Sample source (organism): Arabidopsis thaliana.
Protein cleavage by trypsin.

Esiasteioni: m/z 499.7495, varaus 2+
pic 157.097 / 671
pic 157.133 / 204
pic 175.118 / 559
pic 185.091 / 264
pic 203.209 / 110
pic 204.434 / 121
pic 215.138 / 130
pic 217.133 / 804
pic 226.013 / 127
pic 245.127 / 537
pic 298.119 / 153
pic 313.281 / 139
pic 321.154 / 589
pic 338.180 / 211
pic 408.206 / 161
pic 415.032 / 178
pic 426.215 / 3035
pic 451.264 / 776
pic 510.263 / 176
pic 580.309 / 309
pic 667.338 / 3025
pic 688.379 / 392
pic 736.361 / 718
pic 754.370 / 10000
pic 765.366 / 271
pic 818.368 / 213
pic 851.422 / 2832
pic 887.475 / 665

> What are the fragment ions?
- internal-PS-CO, 157.10
- y1, 175.12
- internal-PS, 185.09
- a2, 217.13
- b2, 245.13
- y2-NH3, 321.15
- y2, 338.18
- y7(2+), 426.22
- y3, 451.26
- y4, 580.31
- y5, 667.34
- y6-H2O, 736.36
- y6, 754.37
- y7, 851.42

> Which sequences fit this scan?
FPSSEIYR
How sure: 99%

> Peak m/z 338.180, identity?
m/z 338.180 represents y2, namely the last 2 residues (YR), charge 1+.